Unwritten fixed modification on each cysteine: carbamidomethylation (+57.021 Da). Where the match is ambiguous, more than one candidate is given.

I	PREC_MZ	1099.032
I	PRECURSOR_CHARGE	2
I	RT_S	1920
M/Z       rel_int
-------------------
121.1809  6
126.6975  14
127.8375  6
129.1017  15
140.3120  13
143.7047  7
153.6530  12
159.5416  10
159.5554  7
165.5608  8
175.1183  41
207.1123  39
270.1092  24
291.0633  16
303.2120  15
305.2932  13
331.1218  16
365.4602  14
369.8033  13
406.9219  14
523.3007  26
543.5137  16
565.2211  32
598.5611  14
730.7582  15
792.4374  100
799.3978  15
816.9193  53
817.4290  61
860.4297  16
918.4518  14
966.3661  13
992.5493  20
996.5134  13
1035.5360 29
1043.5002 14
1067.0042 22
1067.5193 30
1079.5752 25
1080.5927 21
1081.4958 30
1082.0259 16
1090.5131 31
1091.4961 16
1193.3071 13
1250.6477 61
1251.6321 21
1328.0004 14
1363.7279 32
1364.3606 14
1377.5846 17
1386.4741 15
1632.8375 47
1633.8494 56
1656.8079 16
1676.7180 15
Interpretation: SFENSPGDLGNSSLPTAGYKR - near certain, 99%
Mods: none; Molecular formula: C94H145N27O34; Intensity explained: 50%; Cleavages seen: 10 of 20; Stretches of unproven order: S1-N4, P6-D8, G10-N11, S13-L14, P15-A17, G18-Y19
Labelled peaks:
mz,ion
792.4374,y7
1250.6477,y12
1633.8494,y16 iso1
816.9193,y16(2+)
1632.8375,y16
175.1183,y1
207.1123,a2
565.2211,b5
1363.7279,y13
1090.5131,precursor-17(2+)
523.3007,y4
1079.5752,y10
270.1092,internal PGD
992.5493,y9
860.4297,y17(2+)
331.1218,internal ENS
303.2120,y2

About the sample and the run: Fragmentation: HCD. The sample consists of synthetic peptides.